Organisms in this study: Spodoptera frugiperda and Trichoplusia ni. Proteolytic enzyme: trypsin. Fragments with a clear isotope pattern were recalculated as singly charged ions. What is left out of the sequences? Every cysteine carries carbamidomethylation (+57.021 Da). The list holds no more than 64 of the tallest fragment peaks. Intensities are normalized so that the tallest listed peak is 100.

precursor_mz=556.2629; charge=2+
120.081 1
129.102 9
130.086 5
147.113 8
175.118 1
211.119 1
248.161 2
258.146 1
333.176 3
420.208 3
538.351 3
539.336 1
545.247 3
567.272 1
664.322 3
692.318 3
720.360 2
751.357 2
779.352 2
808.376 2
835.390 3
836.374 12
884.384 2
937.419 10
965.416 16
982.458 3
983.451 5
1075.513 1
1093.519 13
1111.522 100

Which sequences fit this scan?
ARDAMFSGEK
Estimated confidence: very strong, 99%
Other contenders: none

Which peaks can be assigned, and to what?
m/z 120.081: imm(F)
m/z 129.102: y1-H2O+
m/z 130.086: y1-NH3+
m/z 147.113: y1+
m/z 211.119: b2-NH3+
m/z 258.146: y2-H2O+
m/z 333.176: y3+
m/z 420.208: y4+
m/z 545.247: b5+
m/z 567.272: y5+
m/z 664.322: a6+
m/z 692.318: b6+
m/z 751.357: a7+
m/z 779.352: b7+
m/z 808.376: a8+
m/z 836.374: b8+
m/z 884.384: y8+
m/z 937.419: a9+
m/z 965.416: b9+
m/z 1111.522: precursor+